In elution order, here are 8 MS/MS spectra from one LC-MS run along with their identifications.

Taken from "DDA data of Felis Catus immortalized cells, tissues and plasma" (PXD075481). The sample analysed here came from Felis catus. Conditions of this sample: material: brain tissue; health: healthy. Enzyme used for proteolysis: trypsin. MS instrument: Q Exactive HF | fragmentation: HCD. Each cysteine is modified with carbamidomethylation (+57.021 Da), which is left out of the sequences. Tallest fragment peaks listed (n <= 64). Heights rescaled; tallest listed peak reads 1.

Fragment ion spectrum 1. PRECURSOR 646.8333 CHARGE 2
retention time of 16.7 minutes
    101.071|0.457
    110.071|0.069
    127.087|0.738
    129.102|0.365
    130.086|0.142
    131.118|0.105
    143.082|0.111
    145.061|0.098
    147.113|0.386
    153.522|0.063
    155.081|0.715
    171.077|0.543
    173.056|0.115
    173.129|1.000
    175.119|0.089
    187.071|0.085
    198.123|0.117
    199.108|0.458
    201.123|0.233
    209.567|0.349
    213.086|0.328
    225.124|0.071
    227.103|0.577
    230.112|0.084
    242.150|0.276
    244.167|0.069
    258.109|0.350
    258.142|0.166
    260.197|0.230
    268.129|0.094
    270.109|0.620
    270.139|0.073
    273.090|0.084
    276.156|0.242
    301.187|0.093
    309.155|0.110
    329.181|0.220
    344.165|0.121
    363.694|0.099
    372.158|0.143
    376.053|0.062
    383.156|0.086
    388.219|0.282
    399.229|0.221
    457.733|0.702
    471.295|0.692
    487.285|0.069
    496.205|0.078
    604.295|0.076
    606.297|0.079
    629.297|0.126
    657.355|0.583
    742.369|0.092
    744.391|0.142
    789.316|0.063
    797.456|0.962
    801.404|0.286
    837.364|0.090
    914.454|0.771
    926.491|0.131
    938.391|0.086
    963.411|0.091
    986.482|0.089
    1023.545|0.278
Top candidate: GPDPEPTQPGAVK (near certain, 99%)
Peaks accounted for:
- y8, 797.456
- a2, 127.087
- b2, 155.081
- y5, 471.295
- b3, 270.109
- immonium Q, 101.071
- y1, 147.113
- y1-H2O, 129.102
- y10, 1023.545
- y8^2, 399.229
- y1-NH3, 130.086
- y9, 926.491
- b5, 496.205

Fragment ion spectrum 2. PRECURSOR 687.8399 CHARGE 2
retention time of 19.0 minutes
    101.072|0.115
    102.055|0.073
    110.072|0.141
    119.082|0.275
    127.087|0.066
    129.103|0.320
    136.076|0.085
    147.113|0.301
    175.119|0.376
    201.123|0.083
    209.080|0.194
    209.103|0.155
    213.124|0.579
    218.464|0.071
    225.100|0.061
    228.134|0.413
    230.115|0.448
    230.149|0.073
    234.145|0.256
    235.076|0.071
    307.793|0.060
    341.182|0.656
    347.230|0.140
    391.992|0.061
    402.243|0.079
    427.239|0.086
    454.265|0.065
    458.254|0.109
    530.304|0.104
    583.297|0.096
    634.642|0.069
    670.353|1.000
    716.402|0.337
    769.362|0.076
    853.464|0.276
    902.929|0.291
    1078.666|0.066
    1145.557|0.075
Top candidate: TQYEHSVQINR (near certain, 99%)
Peaks accounted for:
- b2, 230.115
- y1, 175.119
- y6, 716.402
- y7, 853.464
- immonium H, 110.072
- immonium Q, 101.072
- y4, 530.304
- y7^2, 427.239
- immonium Y, 136.076
- y3, 402.243
- y9, 1145.557
- immonium E, 102.055

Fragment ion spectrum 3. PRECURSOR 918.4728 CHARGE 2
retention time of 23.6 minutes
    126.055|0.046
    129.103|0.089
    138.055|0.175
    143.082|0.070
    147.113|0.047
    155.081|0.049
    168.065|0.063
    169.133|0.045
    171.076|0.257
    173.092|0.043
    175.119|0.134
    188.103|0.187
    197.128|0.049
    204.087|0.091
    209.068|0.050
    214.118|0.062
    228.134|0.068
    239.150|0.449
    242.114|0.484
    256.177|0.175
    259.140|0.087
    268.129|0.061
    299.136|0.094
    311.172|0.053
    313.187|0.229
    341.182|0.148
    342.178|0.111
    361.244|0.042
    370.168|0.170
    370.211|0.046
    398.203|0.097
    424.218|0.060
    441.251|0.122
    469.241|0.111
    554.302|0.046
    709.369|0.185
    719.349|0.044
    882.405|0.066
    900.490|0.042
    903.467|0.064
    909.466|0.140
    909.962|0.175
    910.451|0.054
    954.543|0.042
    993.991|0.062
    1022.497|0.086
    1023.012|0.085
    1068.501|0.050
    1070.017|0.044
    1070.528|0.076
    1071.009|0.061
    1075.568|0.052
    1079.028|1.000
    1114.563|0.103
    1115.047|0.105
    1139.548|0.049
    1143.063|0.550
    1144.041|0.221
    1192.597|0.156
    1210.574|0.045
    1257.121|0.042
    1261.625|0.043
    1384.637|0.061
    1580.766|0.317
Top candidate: VRPVSSAASVYAGAGGSGSR (very likely, 90%)
Peaks accounted for:
- b2-NH3, 239.150
- y18, 1580.766
- precursor-NH3^2, 909.962
- b2, 256.177
- precursor-H2O^2, 909.466
- y1, 175.119
- y10, 882.405
- y16, 1384.637
- y12, 1068.501
- y13, 1139.548
- y14, 1210.574
- y9, 719.349
- b10, 954.543

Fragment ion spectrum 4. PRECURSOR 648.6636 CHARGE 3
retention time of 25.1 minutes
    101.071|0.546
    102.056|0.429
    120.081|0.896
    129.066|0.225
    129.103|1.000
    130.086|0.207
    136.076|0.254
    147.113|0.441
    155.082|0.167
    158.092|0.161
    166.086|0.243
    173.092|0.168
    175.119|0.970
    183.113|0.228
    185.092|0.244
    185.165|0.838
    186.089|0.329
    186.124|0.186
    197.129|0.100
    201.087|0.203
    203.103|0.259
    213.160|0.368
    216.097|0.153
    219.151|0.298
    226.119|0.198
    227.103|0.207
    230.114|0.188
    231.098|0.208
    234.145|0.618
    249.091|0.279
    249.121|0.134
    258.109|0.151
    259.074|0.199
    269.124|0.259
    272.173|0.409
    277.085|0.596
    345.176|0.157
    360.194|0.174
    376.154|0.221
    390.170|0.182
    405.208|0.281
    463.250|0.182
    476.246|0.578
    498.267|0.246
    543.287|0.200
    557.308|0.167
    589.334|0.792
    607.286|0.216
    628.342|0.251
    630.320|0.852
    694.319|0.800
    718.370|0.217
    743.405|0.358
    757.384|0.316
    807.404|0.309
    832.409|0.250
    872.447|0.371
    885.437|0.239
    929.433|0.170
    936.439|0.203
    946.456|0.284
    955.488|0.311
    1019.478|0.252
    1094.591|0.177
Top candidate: KATQQAEQLNNELATER (near certain, 99%)
Peaks accounted for:
- y1, 175.119
- y5, 589.334
- y4, 476.246
- immonium Q, 101.071
- immonium E, 102.056
- b7, 757.384
- y8, 946.456
- y3, 405.208
- b6, 628.342
- y7, 832.409
- b8, 885.437
- b2-NH3, 183.113
- y6, 718.370
- y4-NH3^2, 230.114
- y8-NH3, 929.433
- b5, 557.308
- y1-NH3, 158.092

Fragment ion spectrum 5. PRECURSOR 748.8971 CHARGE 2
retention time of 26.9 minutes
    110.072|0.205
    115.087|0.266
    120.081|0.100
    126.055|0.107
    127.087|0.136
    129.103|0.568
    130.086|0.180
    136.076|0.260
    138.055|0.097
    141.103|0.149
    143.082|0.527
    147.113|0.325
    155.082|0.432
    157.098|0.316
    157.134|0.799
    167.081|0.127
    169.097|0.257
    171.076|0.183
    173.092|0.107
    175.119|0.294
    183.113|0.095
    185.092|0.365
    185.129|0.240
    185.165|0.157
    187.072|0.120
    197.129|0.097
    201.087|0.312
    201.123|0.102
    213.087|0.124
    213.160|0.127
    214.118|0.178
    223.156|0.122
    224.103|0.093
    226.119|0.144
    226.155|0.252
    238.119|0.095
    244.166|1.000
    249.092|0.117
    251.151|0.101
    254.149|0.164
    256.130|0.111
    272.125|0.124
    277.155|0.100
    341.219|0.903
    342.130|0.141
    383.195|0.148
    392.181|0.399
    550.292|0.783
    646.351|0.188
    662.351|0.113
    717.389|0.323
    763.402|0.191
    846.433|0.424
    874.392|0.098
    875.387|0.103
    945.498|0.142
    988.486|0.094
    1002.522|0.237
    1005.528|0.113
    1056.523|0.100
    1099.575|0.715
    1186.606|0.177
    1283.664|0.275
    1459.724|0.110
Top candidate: AAAPSPGVEATLQER (near certain, 99%)
Peaks accounted for:
- y10^2, 550.292
- y10, 1099.575
- b2, 143.082
- y7, 846.433
- y6, 717.389
- y1, 175.119
- y12, 1283.664
- a2, 115.087
- y9, 1002.522
- y5, 646.351
- b3, 214.118
- y11, 1186.606
- int PGV, 254.149
- int PGVE, 383.195
- y8, 945.498
- int APS, 256.130
- int APS-H2O, 238.119

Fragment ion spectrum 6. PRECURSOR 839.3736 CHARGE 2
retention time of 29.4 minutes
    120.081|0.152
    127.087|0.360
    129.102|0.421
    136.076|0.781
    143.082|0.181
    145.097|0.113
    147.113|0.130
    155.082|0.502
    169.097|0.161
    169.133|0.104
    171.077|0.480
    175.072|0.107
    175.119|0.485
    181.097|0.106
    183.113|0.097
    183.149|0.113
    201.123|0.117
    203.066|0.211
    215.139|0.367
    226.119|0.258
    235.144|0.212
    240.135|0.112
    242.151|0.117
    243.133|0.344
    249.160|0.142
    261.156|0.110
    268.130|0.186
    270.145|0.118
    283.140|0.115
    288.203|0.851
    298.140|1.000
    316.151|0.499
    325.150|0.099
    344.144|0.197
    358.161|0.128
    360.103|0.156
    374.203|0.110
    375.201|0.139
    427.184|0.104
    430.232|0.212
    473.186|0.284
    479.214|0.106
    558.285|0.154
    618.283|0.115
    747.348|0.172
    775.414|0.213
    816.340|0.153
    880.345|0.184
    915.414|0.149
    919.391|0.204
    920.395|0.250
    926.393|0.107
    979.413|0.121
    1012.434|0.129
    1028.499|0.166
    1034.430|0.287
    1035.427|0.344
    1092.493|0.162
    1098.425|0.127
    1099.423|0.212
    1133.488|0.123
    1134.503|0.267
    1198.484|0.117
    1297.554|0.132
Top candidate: LEDDILVM(ox)DDQNNK (very likely, 90%)
Peaks accounted for:
- y1-H2O, 129.102
- a2, 215.139
- b2, 243.133
- b4, 473.186
- y7, 880.345
- y9-CH4SO, 1028.499
- y9, 1092.493
- y8-CH4SO, 915.414
- y3, 375.201
- y1, 147.113
- b3, 358.161
- y8, 979.413
- y5, 618.283
- y2, 261.156

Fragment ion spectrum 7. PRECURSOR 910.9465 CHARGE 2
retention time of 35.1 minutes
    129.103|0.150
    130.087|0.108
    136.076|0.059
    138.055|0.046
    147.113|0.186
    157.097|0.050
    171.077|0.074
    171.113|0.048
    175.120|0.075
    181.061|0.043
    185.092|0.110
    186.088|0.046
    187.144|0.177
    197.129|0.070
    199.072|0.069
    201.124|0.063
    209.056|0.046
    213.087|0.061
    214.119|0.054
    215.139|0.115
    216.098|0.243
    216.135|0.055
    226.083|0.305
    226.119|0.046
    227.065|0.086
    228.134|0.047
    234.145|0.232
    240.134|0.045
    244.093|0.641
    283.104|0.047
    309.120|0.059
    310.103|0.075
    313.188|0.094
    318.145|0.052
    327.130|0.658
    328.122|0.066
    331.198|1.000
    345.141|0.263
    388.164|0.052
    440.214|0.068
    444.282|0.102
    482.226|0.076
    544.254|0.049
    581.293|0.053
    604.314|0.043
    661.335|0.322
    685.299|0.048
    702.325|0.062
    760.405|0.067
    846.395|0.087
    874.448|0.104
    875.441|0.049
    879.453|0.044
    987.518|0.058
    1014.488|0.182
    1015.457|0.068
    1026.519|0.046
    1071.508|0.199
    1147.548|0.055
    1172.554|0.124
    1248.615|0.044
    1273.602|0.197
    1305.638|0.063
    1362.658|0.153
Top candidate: LTFSVTTGPAPSEEAGTR (very likely, 90%)
Peaks accounted for:
- y11, 1071.508
- y13, 1273.602
- y10, 1014.488
- a2, 187.144
- y12, 1172.554
- b2, 215.139
- y8, 846.395
- y1, 175.120
- b2-H2O, 197.129
Looks chimeric with: NETLGGTCLNVGCIPSK/2 at m/z 910.45, with y1 147.113, y2 234.145, b2 244.093, y3 331.198, b3 345.141, y4 444.282, y5 604.314, y6 661.335, y7 760.405, y8 874.448, y11 1248.615, y12 1305.638, y13 1362.658

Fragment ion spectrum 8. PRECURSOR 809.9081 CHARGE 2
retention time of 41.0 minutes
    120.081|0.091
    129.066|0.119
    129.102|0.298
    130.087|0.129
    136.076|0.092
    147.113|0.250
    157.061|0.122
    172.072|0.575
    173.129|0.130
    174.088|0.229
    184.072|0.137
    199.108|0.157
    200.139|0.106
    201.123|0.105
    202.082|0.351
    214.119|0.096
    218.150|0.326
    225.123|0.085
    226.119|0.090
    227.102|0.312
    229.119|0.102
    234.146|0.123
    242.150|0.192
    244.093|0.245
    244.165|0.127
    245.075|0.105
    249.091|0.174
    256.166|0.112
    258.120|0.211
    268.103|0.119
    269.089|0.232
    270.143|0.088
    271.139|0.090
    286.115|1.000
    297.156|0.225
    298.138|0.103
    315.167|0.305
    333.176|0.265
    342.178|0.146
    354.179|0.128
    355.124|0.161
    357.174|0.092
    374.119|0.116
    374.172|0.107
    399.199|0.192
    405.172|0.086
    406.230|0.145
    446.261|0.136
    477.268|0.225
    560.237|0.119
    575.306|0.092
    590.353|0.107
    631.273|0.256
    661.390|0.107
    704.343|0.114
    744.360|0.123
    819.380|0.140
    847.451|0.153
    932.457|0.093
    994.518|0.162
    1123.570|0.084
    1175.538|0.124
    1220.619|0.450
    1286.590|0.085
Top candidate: NGNLPEFGEAIATASK (near certain, 99%)
Peaks accounted for:
- b3, 286.115
- b2, 172.072
- y12, 1220.619
- y1-H2O, 129.102
- int PEFGEA, 631.273
- y1, 147.113
- b3-NH3, 269.089
- y5, 477.268
- a3, 258.120
- b4, 399.199
- y10, 994.518
- y9, 847.451
- y4, 406.230
- y1-NH3, 130.087
- y2, 234.146
- int PEFGE, 560.237
- b3-H2O, 268.103
- int AIA, 256.166
- y7, 661.390
- y6, 590.353
- int PEF, 374.172
- immonium F, 120.081
- y11, 1123.570
Looks chimeric with: NSLQDQLDEEIDAK/2 at m/z 809.39, with b2 202.082, y2 218.150, b3 315.167, y3 333.176, y4 446.261, y5 575.306, y6 704.343, y7 819.380, y8 932.457, y10 1175.538